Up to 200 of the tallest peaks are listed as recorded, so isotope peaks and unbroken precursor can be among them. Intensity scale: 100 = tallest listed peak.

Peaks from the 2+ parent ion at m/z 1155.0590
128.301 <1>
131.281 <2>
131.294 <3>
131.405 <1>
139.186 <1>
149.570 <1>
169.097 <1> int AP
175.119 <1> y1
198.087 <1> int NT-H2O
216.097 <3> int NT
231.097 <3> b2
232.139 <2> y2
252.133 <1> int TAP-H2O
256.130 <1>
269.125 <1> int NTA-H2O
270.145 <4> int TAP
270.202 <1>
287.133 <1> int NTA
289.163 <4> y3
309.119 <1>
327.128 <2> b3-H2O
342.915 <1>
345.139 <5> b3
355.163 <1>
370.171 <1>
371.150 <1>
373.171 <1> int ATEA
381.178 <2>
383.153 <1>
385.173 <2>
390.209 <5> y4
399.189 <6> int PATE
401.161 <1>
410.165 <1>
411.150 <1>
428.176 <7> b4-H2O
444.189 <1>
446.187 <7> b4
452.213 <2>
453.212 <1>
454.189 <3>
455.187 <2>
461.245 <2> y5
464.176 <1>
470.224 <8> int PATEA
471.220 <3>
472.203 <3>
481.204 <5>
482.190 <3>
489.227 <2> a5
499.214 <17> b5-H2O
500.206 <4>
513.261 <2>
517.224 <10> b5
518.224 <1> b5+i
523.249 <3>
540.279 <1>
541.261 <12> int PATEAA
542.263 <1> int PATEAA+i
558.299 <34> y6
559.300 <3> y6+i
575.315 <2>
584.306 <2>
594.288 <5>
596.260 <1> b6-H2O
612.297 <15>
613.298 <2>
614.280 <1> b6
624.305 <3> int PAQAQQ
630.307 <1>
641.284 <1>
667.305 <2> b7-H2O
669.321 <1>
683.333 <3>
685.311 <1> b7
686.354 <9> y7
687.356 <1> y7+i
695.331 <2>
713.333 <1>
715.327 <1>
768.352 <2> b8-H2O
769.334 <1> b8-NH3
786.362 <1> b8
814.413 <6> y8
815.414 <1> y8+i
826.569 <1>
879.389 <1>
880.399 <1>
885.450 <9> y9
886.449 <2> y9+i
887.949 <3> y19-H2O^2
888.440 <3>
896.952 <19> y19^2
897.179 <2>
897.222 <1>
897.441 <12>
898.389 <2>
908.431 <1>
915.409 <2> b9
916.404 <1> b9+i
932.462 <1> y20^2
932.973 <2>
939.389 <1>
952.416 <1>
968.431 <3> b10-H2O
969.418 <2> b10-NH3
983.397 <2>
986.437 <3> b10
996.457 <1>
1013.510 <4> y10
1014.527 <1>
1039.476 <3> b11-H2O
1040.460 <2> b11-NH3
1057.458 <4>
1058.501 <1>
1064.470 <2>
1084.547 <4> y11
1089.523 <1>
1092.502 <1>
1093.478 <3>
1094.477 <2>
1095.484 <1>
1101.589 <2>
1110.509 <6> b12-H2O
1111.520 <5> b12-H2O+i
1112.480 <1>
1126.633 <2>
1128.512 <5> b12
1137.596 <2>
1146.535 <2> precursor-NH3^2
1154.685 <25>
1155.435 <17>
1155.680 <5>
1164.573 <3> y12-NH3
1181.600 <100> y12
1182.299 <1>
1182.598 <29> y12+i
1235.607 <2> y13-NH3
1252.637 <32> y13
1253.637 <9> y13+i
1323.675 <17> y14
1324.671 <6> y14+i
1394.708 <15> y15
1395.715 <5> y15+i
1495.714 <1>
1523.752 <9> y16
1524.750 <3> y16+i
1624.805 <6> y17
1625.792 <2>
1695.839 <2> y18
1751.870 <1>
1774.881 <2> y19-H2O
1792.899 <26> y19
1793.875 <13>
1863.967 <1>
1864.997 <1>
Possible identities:
1. TENTAPATEAAAPAQAQQPATGGR, probability 0.99
Modified residues: none | Formula: C94H153N31O37 | Calculated monoisotopic mass: 2308.1044 Da | Mass error: -0.4 ppm | Matched intensity: 71% | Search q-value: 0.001 | Protein match: Small ribosomal subunit protein uS5 (rpsE, A0A2N8I790) | Species: Akkermansia muciniphila | Neutral mass: 2308.103 Da | Termini: one end was not made by the enzyme

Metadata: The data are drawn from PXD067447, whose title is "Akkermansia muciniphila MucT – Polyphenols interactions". Organism of origin: Akkermansia muciniphila ATCC BAA-835. Sample conditions: strain: MucT (ATCC BAA-835); material: cells; medium: basal medium; treatment: vehicle control; time: 21 h. The digesting enzyme was trypsin. Fragmentation was carried out by HCD, with Orbitrap Exploris 480 as the instrument.